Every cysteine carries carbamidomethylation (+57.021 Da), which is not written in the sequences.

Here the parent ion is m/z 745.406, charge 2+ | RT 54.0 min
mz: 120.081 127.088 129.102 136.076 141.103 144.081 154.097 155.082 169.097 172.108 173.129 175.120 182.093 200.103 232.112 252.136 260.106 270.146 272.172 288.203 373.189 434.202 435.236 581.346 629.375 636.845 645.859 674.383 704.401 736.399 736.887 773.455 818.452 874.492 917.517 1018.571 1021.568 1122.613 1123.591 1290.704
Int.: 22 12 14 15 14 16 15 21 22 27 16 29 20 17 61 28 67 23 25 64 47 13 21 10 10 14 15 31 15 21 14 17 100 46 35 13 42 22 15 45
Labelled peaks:
120.081 → Imm-F
141.103 → internal-AP-28
169.097 → internal-AP
172.108 → a2
175.120 → y1
182.093 → b2-18
200.103 → b2
252.136 → internal-PAT-18
270.146 → internal-PAT
288.203 → y2
636.845 → y12-18(2+)
645.859 → y12(2+)
674.383 → y6
736.399 → precursor-18(2+)
736.887 → precursor-17(2+)
773.455 → y7
874.492 → y8
1021.568 → y9
1122.613 → y10
1290.704 → y12
Suggested sequence: QAPATFTVSALDIR, near certain
PTMs: none | Calculated monoisotopic mass: 1488.7936 Da | Share of listed intensity explained: 49% | Cleavages seen: 8 of 13 | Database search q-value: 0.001 | Source protein: tRNA-binding domain-containing protein (CAUS1442_LOCUS13093, A0A7R9ZR76) | Residues: 41-54 | Organism: Craspedostauros australis | Observed mass: 1488.797 Da | Residues the ladder does not order: Q1-A2, P3-A4, S9-D12

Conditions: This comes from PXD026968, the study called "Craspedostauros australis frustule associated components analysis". Organism: Craspedostauros australis. Sample conditions: material: frustule (cell wall) extract. Enzyme: trypsin. Measured on Q Exactive HF.